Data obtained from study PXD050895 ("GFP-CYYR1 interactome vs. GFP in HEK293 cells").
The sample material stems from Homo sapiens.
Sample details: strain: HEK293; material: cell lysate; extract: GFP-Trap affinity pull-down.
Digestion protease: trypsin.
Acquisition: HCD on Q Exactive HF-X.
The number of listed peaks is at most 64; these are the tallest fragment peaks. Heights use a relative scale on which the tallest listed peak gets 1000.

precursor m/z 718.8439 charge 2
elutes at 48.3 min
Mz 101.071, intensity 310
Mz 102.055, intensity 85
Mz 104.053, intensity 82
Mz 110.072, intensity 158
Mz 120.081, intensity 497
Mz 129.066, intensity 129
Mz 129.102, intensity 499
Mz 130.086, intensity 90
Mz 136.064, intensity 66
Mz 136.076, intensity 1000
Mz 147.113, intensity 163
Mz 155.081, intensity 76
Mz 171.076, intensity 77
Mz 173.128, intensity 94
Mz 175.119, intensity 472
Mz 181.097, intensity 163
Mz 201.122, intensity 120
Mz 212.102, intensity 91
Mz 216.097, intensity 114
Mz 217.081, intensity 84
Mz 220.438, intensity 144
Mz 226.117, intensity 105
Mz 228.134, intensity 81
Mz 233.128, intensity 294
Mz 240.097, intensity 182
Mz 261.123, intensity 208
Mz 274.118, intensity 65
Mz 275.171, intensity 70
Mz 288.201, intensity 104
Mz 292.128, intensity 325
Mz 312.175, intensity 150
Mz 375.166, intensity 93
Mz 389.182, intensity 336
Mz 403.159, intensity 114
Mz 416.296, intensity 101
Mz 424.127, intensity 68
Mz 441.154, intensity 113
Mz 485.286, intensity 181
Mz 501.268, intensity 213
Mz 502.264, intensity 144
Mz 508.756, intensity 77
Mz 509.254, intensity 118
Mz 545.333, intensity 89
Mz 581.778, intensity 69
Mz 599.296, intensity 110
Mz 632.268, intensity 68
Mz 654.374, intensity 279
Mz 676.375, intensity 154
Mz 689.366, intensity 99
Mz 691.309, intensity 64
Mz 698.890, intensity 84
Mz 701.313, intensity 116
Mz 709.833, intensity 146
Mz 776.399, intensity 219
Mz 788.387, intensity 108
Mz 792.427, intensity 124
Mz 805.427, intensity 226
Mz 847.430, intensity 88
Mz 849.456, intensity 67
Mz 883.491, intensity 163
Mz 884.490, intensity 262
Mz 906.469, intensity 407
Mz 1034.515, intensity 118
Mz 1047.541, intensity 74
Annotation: 175.119 y1+ +R, 288.201 y2+ +L, 416.296 y3+ +K, 545.333 y4+ +E, 676.375 y5+ +M, 805.427 y6+ +E, 906.469 y7+ +T, 1034.515 y8+ +Q, 599.296 y9++ +Y, 240.097 b2+ +[Gln->pyro-Glu]-QQ, 403.159 b3+ +Y, 632.268 b5+ +QT, 788.387 y6-NH3+, 508.756 y8-H2O++, 509.254 y8-NH3++, 212.102 a2+, 375.166 a3+, 709.833 p-H2O++, 389.182 int(MEK), 502.264 int(MEKL), 101.071 Q immonium, 102.055 E immonium, 104.053 M immonium, 136.076 Y immonium
Rank 1: [Gln->pyro-Glu]-QQYQTEMEKLR
Probability correct: 0.99
Could also be: none
PTMs: cyclisation to pyroglutamate on the N-terminus; Calculated monoisotopic mass: 1435.6766 Da; Share of listed intensity explained: 44%; Cleavages seen: 9 of 10; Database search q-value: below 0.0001; Protein: Golgin subfamily A member 4 (GOLGA4, Q13439)